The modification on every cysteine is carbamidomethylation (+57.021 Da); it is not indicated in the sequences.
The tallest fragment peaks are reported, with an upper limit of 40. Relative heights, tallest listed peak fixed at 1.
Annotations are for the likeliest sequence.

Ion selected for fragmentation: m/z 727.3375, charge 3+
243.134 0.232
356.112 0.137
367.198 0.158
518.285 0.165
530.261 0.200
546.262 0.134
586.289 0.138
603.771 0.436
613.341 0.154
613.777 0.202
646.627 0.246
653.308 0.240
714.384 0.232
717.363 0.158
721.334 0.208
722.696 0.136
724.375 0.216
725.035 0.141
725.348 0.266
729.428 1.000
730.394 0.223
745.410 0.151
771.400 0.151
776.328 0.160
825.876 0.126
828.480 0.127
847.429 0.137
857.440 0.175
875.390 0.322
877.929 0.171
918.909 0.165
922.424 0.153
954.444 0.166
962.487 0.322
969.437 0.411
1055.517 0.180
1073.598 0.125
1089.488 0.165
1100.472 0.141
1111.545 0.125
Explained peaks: y3+ (367.198) | y4+ (530.261) | y6+ (776.328) | y7+ (875.390) | y9+ (1089.488) | y10++ (613.777) | y16++ (918.909) | y17++ (969.437) | y17+++ (646.627) | b2+ (243.134) | b9+ (954.444) | b10++ (546.262) | b11++ (603.771) | b12++ (653.308) | b15++ (825.876) | parent-H2O+++ (721.334)
Assignment: IETGHSDTIHDVVMDYYGK (99%)
PTMs: none; Chemical formula: C95H142N24O33S; Theoretical neutral mass: 2178.9892 Da; Precursor error: +0.7 ppm; Share of listed intensity explained: 42%; Bonds covered: 9 of 18; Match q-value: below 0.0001; Measured neutral mass: 2178.991 Da; Order not fixed by the main ion series: I1-E2, G4-I9, M14-D15, Y17-K19

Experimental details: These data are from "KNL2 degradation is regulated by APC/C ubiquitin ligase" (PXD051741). The material is from Arabidopsis thaliana. Conditions of this sample: extract: IgG bead affinity purification, in-gel tryptic digest. The digestion used trypsin. Mass spectrometer used: maXis.